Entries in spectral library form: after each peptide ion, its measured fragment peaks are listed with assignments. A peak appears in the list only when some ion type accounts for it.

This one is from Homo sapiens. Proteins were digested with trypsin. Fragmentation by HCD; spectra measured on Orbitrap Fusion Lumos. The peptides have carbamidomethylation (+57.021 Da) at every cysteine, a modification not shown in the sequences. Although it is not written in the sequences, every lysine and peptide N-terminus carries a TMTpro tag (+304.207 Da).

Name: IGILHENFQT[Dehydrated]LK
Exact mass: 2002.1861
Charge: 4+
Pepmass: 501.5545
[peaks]
110.071; 351 <Imm-H>
120.081; 230 <Imm-F>
251.150; 46 <internal LH>
267.109; 64 <internal HE>
305.214; 203 <cleaved tag>
381.151; 57 <internal HEN>
418.299; 139 <b1>
419.777; 218 <b5^2+>
451.320; 999 <y1>
475.320; 420 <b2>
484.299; 298 <b6^2+>
518.809; 45 <y6^2+>
541.320; 623 <b7^2+>
560.410; 102 <a3>
564.405; 158 <y2>
588.405; 498 <b3>
614.855; 277 <b8^2+>
678.884; 51 <b9^2+>
701.489; 465 <b4>
758.475; 58 <y4-17>
//
Confidence: 90%